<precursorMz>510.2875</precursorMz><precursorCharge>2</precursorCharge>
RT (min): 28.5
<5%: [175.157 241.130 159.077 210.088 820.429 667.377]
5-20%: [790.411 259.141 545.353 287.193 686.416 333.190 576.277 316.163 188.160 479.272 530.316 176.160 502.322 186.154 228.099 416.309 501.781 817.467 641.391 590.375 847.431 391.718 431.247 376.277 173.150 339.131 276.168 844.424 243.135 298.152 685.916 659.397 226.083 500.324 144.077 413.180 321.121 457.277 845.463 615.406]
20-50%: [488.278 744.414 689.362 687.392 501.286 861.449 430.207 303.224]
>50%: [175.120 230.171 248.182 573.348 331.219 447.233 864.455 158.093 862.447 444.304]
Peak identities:
175.12: y1+
276.17: y2+
333.19: y3+
447.23: y4+
576.28: y5+
689.36: y6+
331.22: b1+
444.30: b2+
573.35: b3+
687.39: b4+
744.41: b5+
845.46: b6+
158.09: y1-NH3+
259.14: y2-NH3+
316.16: y3-NH3+
430.21: y4-NH3+
303.22: a1+
416.31: a2+
545.35: a3+
659.40: a4+
817.47: a6+
501.29: prec-H2O++
501.78: prec-NH3++
159.08: internal GT
243.14: internal LE
230.17: cleaved tag
Proposed peptide: (tmt)-TLENGTR
Est. probability: 99%
Modifications: a TMT 6/10/11-plex tag on the N-terminus
Monoisotopic mass: 1018.5610 Da
Matched intensity: 59%
Bonds covered: 6 of 6
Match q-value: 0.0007
Precursor neutral mass: 1018.560 Da

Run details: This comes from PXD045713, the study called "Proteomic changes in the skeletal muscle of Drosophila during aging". Biological source: Drosophila melanogaster. Recorded for this sample: run type: fraction series; strain: w1118; material: thorax (skeletal muscle), male; mixed conditions: age 1 week and 8 weeks; fraction: 8. Proteolysis: trypsin. MS/MS on Orbitrap Fusion, fragmentation by HCD.